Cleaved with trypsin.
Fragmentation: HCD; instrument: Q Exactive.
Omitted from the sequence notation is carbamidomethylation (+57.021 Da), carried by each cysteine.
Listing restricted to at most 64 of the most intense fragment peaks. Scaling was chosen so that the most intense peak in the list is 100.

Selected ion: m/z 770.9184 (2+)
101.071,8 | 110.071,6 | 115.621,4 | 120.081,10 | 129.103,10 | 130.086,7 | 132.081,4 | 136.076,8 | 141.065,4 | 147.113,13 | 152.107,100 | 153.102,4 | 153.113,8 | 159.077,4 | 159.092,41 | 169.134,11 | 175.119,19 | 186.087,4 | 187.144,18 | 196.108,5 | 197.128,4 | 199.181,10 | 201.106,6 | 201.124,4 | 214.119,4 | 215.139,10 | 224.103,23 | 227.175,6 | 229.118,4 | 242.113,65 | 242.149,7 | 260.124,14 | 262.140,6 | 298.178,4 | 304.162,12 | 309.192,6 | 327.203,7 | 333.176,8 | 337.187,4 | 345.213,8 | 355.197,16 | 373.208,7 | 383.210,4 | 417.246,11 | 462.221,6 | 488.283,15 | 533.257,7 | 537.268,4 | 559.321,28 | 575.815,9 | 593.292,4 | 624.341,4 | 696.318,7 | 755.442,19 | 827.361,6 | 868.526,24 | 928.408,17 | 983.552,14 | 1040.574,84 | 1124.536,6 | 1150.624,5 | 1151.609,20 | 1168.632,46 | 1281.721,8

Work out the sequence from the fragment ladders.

The precursor has m/z 770.9184 and charge 2+, which gives a neutral mass of 1539.822 Da.

y ladder from the C-terminus, baseline water + proton = 19.018:
y1 175.119: +156.101 = R
y2 304.162: +129.043 = E
y3 417.246: +113.084 = L/I
y4 488.283: +71.037 = A
y5 559.321: +71.038 = A
y ion 755.442: +196.121 = a gap (could be P + V, in either order)
y ion 868.526: +113.084 = L/I
y ion 983.552: +115.026 = D
y ion 1040.574: +57.022 = G
y ion 1168.632: +128.058 = Q
y ion 1281.721: +113.089 = L/I
How far from the last y ion to MH+? 259.11 = a gap (could be C(+57.02) + V, or M + Q, in either order)

With a proton (1.007) as the starting point, the b ladder from the N-terminus reads:
b2 159.077: +158.070 = a gap (could be A + S, or G + T, in either order)
b3 260.124: +101.047 = T
b4 373.208: +113.084 = L/I

These steps get as far as <gap 158.070>TLQGDL<gap 196.121>AALER, leaving the gaps open. L stands for leucine or isoleucine, which have the same mass.

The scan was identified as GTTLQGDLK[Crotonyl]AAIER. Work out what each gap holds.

Gap 158.070 -> GT (158.069)
Gap 196.121 -> K[Crotonyl] (196.121)
Whole peptide: calculated 1539.826 Da, measured 1539.822.

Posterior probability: 0.99
Interpreted peaks: 101.07 (immonium Q) | 141.07 (b2-18) | 159.08 (b2) | 175.12 (y1) | 186.09 (int QG) | 187.14 (int TL-28) | 197.13 (int TL-18) | 201.12 (int DL-28) | 215.14 (int TL) | 229.12 (int DL) | 242.11 (b3-18) | 242.15 (int LQ) | 260.12 (b3) | 304.16 (y2) | 345.21 (a4) | 355.20 (b4-18) | 373.21 (b4) | 417.25 (y3) | 488.28 (y4) | 559.32 (y5) | 575.82 (y10-18^2) | 755.44 (y6) | 868.53 (y7) | 983.55 (y8) | 1040.57 (y9) | 1150.62 (y10-18) | 1151.61 (y10-17) | 1168.63 (y10) | 1281.72 (y11)